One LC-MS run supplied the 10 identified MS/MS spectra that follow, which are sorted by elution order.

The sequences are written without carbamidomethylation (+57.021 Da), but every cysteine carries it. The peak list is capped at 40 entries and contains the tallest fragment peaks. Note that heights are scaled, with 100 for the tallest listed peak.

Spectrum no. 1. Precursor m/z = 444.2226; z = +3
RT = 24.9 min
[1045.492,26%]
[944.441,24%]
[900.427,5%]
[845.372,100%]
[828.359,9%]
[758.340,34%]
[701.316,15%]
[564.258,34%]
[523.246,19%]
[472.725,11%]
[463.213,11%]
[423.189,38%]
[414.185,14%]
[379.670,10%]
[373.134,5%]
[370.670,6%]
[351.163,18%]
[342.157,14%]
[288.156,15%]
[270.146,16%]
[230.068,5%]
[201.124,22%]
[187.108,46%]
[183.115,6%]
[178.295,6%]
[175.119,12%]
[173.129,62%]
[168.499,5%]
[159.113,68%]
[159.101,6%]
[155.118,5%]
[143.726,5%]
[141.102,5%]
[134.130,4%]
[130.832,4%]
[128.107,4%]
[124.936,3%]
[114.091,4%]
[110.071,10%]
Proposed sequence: VSVTVSGHTCQR
Confidence: 99%
Could also be: -
Matched intensity: 89%
Organism: Zalophus californianus
Peaks accounted for: y(1) at 175.119, y(3) at 463.213, y(4) at 564.258, y(5) at 701.316, y(5)++ at 351.163, y(6) at 758.340, y(6)++ at 379.670, y(7) at 845.372, y(7)++ at 423.189, y(8) at 944.441, y(8)++ at 472.725, y(9) at 1045.492, y(9)++ at 523.246, b(2) at 187.108, y(5)-H2O++ at 342.157, y(6)-H2O++ at 370.670, y(7)-H2O++ at 414.185, a(2) at 159.113, internal-VT-CO at 173.129, internal-VT-H2O at 183.115, internal-VT at 201.124, internal-SVT-H2O at 270.146, internal-SVT at 288.156, imm H at 110.071

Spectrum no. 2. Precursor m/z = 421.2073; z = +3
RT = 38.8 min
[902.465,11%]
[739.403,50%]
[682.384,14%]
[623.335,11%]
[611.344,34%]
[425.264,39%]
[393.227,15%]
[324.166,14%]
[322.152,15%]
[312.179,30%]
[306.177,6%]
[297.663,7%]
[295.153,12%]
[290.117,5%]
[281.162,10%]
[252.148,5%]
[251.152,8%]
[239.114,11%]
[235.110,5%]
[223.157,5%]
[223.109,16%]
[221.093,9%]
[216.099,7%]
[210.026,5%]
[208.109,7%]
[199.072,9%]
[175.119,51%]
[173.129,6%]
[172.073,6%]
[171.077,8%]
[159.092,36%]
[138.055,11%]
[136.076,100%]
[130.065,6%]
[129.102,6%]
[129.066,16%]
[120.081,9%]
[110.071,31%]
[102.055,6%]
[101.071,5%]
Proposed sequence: TNGSYGAWLHR
Confidence: 99%
Could also be: -
Matched intensity: 74%
Organism: Zalophus californianus
Peaks accounted for: y(1) at 175.119, y(2) at 312.179, y(3) at 425.264, y(4) at 611.344, y(4)++ at 306.177, y(5) at 682.384, y(6) at 739.403, y(7) at 902.465, b(2) at 216.099, y(2)-NH3 at 295.153, y(4)-NH3++ at 297.663, b(2)-NH3 at 199.072, internal-GA-CO at 101.071, internal-GA at 129.066, internal-NG at 172.073, internal-YG at 221.093, internal-LH-CO at 223.157, internal-LH at 251.152, imm H at 110.071, imm Y at 136.076, imm W at 159.092

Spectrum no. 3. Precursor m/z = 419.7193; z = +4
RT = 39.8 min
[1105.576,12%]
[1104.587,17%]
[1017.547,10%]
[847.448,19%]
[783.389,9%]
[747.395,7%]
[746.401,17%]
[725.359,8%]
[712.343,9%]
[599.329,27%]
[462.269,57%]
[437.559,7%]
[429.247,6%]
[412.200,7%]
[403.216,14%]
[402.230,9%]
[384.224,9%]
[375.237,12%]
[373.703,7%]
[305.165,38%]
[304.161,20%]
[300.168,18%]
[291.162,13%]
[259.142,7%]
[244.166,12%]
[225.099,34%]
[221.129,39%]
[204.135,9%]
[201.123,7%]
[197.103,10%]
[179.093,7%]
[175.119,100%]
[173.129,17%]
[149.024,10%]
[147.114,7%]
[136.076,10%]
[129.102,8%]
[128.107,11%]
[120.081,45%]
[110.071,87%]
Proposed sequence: VTFSHSGITFHSVTR
Confidence: 99%
Could also be: -
Matched intensity: 65%
Organism: Zalophus californianus
Peaks accounted for: y(1) at 175.119, y(3) at 375.237, y(4) at 462.269, y(5) at 599.329, y(5)++ at 300.168, y(6) at 746.401, y(6)++ at 373.703, y(7) at 847.448, y(9) at 1017.547, y(10) at 1104.587, b(2) at 201.123, y(2)-NH3 at 259.142, y(5)-H2O++ at 291.162, a(2) at 173.129, internal-SH-CO at 197.103, internal-SH at 225.099, imm H at 110.071, imm F at 120.081

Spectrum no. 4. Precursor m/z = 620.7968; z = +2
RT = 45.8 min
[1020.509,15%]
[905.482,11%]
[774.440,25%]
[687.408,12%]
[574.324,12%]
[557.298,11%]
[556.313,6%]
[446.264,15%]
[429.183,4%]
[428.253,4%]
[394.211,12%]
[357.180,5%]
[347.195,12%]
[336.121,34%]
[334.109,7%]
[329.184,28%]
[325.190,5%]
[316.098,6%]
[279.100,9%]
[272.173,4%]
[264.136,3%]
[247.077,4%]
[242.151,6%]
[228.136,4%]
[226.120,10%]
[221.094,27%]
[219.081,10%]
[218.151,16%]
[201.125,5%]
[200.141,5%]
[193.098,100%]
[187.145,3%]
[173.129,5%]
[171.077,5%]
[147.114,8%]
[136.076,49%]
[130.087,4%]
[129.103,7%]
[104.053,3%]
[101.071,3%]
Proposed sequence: GYDMSIQVEAK
Confidence: 99%
Could also be: -
Matched intensity: 90%
Organism: Zalophus californianus
Peaks accounted for: y(1) at 147.114, y(2) at 218.151, y(3) at 347.195, y(4) at 446.264, y(5) at 574.324, y(6) at 687.408, y(7) at 774.440, y(8) at 905.482, y(9) at 1020.509, b(2) at 221.094, b(3) at 336.121, y(1)-H2O at 129.103, y(1)-NH3 at 130.087, y(2)-H2O at 200.141, y(2)-NH3 at 201.125, y(3)-H2O at 329.184, y(4)-H2O at 428.253, y(5)-H2O at 556.313, y(5)-NH3 at 557.298, a(2) at 193.098, internal-MS at 219.081, internal-QV at 228.136, internal-IQ at 242.151, internal-DM at 247.077, internal-YD at 279.100, internal-DMS-H2O at 316.098, internal-DMS at 334.109, internal-QVE at 357.180, imm Q at 101.071, imm M at 104.053, imm Y at 136.076

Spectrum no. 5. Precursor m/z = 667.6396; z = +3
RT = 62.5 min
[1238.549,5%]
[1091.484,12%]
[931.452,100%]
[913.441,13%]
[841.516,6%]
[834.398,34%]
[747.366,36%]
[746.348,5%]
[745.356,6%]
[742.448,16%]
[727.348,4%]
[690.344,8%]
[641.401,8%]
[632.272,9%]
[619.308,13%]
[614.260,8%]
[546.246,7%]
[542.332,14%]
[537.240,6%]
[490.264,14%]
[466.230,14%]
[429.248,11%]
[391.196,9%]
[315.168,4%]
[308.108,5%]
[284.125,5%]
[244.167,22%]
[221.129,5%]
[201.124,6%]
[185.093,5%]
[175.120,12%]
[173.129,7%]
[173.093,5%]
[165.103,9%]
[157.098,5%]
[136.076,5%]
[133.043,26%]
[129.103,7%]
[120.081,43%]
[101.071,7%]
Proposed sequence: EATFNSLFCPSGAEVSER
Confidence: 99%
Could also be: -
Matched intensity: 76%
Organism: Zalophus californianus
Peaks accounted for: y(1) at 175.120, y(3) at 391.196, y(4) at 490.264, y(5) at 619.308, y(6) at 690.344, y(7) at 747.366, y(8) at 834.398, y(9) at 931.452, y(9)++ at 466.230, y(10) at 1091.484, y(10)++ at 546.246, y(11) at 1238.549, y(9)-H2O at 913.441, y(10)-H2O++ at 537.240, b(3)-H2O at 284.125, b(6)-H2O at 632.272, b(7)-H2O at 745.356, a(2) at 173.093, internal-PS-CO at 157.098, internal-SL-CO at 173.129, internal-PS at 185.093, internal-SL at 201.124, internal-FC at 308.108, internal-NSL at 315.168, imm F at 120.081, imm C(cam) at 133.043

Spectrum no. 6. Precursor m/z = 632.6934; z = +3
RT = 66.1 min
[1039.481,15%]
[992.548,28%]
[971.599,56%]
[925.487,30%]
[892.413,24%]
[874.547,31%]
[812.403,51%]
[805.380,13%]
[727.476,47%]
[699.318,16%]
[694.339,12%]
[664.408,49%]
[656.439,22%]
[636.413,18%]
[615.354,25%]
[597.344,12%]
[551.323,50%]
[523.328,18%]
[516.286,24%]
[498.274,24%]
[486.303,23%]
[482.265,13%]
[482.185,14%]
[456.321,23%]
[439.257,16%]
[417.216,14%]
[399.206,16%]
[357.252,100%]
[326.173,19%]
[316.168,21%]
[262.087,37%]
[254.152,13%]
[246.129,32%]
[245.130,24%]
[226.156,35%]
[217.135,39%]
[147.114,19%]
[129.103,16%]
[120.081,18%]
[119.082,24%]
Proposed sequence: TCPKPDILPFATVVPLK
Confidence: 99%
Could also be: -
Matched intensity: 75%
Organism: Zalophus californianus
Peaks accounted for: y(1) at 147.114, y(3) at 357.252, y(4) at 456.321, y(6) at 656.439, y(7) at 727.476, y(8) at 874.547, y(9) at 971.599, y(9)++ at 486.303, b(2) at 262.087, b(6) at 699.318, b(7) at 812.403, b(8) at 925.487, y(1)-H2O at 129.103, internal-PF-CO at 217.135, internal-PK at 226.156, internal-PF at 245.130, internal-PFA at 316.168, internal-PDI at 326.173, internal-PFAT at 417.216, internal-PDIL at 439.257, internal-PFATV at 516.286, internal-PKPDI at 551.323, internal-PFATVV at 615.354, internal-PKPDIL at 664.408, imm F at 120.081
Looks chimeric with: CSPHLVLSALLTDNHGATYAFSGSHYWR (5+, m/z 632.91): b(4) at 482.185, b(6) at 694.339, y(6) at 805.380, y(7) at 892.413, y(8) at 1039.481

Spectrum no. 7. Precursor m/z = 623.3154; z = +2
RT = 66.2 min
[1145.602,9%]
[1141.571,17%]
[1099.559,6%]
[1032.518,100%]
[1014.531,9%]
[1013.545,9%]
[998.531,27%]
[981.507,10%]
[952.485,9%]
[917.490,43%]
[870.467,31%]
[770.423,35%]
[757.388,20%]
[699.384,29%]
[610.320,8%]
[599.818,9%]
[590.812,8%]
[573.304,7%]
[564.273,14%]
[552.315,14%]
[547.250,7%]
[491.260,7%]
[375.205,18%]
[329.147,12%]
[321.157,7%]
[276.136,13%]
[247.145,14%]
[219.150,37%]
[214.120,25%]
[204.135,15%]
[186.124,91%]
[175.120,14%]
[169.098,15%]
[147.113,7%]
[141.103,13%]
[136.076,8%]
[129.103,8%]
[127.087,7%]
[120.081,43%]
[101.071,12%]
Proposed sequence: NVDFAFTLYR
Confidence: 99%
Could also be: -
Matched intensity: 55%
Organism: Zalophus californianus
Peaks accounted for: y(1) at 175.120, y(4) at 552.315, y(5) at 699.384, y(6) at 770.423, y(7) at 917.490, y(8) at 1032.518, b(2) at 214.120, b(3) at 329.147, b(5) at 547.250, y(2)-NH3 at 321.157, a(2) at 186.124, imm F at 120.081, imm Y at 136.076

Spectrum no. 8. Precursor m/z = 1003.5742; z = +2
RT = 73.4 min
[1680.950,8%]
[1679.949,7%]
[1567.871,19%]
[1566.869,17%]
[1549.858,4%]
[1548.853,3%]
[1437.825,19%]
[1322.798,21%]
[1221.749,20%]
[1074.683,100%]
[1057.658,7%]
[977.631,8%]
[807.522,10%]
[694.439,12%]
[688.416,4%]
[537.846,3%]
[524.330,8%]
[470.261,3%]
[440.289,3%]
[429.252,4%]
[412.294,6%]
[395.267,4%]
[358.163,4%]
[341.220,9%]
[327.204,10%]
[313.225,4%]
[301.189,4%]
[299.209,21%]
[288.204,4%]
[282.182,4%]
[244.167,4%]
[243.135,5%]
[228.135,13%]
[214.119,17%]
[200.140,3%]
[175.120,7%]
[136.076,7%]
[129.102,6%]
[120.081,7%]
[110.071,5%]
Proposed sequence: VGGLLEDTFPGLLGLHVLR
Confidence: 99%
Could also be: -
Matched intensity: 90%
Organism: Zalophus californianus
Peaks accounted for: y(1) at 175.120, y(2) at 288.204, y(4) at 524.330, y(6) at 694.439, y(7) at 807.522, y(9) at 977.631, y(10) at 1074.683, y(10)++ at 537.846, y(11) at 1221.749, y(12) at 1322.798, y(13) at 1437.825, y(14) at 1566.869, y(15) at 1679.949, b(3) at 214.119, b(4) at 327.204, b(5) at 440.289, y(10)-NH3 at 1057.658, y(14)-H2O at 1548.853, a(2) at 129.102, a(4) at 299.209, a(5) at 412.294, internal-GGL at 228.135, internal-LE at 243.135, internal-GGLL at 341.220, internal-LED at 358.163, imm H at 110.071, imm F at 120.081, y(14)-H2O isotope at 1549.858, y(14) isotope at 1567.871, y(15) isotope at 1680.950

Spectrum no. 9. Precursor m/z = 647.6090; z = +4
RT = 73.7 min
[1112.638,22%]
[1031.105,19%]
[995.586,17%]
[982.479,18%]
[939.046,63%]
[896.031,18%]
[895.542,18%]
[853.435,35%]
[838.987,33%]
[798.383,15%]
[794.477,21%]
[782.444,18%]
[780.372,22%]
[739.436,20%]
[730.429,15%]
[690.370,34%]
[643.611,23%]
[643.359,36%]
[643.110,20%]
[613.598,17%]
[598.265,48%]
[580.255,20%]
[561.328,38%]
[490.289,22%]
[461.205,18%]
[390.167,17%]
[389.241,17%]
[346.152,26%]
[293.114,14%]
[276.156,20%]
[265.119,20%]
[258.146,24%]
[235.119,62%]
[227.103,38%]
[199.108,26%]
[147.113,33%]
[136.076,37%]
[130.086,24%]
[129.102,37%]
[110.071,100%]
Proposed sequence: HPEYAISLLLRLAKEYEATLEK
Confidence: 99%
Could also be: -
Matched intensity: 95%
Organism: Zalophus californianus
Peaks accounted for: y(1) at 147.113, y(2) at 276.156, y(3) at 389.241, y(4) at 490.289, y(5) at 561.328, y(6) at 690.370, y(7) at 853.435, y(8) at 982.479, y(13)++ at 782.444, y(14)++ at 838.987, y(16)++ at 939.046, y(17)++ at 995.586, y(18)++ at 1031.105, y(19)++ at 1112.638, b(2) at 235.119, b(5) at 598.265, b(7) at 798.383, b(13)++ at 739.436, y(1)-H2O at 129.102, y(1)-NH3 at 130.086, y(2)-H2O at 258.146, b(3)-H2O at 346.152, b(5)-H2O at 580.255, b(7)-H2O at 780.372, b(13)-H2O++ at 730.429, b(14)-H2O++ at 794.477, prec-H2O++++ at 643.110, prec-NH3++++ at 643.359, internal-PE-CO at 199.108, internal-PE at 227.103, internal-EY-CO at 265.119, internal-EY at 293.114, internal-PEY at 390.167, internal-PEYA at 461.205, imm H at 110.071, imm Y at 136.076, prec-NH3++++ isotope at 643.611

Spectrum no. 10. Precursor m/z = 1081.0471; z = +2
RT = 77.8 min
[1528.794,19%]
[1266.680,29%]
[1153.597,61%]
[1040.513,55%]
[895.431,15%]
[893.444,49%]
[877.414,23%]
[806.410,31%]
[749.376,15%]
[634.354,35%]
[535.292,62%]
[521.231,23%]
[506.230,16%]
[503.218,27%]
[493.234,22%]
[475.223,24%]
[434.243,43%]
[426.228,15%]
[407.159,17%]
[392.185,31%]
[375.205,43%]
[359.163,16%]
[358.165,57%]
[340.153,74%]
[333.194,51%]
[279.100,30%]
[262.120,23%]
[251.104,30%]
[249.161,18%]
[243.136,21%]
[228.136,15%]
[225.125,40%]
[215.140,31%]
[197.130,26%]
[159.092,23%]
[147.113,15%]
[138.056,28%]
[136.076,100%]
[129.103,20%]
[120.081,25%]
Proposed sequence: ELDYLNFILFSGDVTTWK
Confidence: 99%
Could also be: -
Matched intensity: 88%
Organism: Zalophus californianus
Peaks accounted for: y(1) at 147.113, y(2) at 333.194, y(3) at 434.243, y(4) at 535.292, y(5) at 634.354, y(7) at 806.410, y(8) at 893.444, y(9) at 1040.513, y(10) at 1153.597, y(11) at 1266.680, b(2) at 243.136, b(3) at 358.165, b(4) at 521.231, b(7) at 895.431, y(1)-H2O at 129.103, b(2)-H2O at 225.125, b(3)-H2O at 340.153, b(4)-H2O at 503.218, b(7)-H2O at 877.414, a(2) at 215.140, a(4) at 493.234, internal-LN at 228.136, internal-DY-CO at 251.104, internal-NF at 262.120, internal-DY at 279.100, internal-LNF at 375.205, internal-LDY at 392.185, internal-FSGD at 407.159, internal-DYLN at 506.230, imm F at 120.081, imm Y at 136.076, imm W at 159.092

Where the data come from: Organism of origin: Zalophus californianus. Recorded for this sample: material: plasma, undepleted. The digestion used trypsin. Instrument | Orbitrap Fusion Lumos.